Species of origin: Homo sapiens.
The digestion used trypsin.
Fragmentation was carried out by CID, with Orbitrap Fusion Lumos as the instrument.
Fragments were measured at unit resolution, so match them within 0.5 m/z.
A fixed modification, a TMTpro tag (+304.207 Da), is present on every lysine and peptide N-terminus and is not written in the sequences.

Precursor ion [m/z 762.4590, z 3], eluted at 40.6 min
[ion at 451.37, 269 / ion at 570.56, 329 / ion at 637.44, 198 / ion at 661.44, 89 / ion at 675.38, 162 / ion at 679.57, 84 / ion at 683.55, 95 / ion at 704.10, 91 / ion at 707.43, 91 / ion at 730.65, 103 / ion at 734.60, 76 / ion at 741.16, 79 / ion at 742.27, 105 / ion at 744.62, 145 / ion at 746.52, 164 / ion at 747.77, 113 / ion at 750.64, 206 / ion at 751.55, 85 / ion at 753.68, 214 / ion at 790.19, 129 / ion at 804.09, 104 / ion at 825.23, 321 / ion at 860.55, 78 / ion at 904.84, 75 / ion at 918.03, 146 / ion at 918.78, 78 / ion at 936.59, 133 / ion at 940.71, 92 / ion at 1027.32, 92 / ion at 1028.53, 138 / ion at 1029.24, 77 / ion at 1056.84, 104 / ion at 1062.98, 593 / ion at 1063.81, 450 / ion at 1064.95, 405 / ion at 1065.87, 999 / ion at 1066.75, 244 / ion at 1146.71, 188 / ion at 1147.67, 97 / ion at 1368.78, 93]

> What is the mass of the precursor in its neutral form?
The calculation (m/z − 1.00728) × 3 returns 2284.355 Da.

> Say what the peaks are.
y1 (451.37); b5^2 (570.56); y2 (637.44); b7^2 (675.38); b8^2 (704.10); b4 (707.43); y3 (750.64); y3 13C (751.55); y8^2 (790.19); b10^2 (825.23); y10^2 (904.84); b11^2 (918.03); y5 (936.59); y11^2 (940.71); y7 (1146.71); y7 13C (1147.67)

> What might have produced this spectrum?
1. TATEKPLGELWK	99%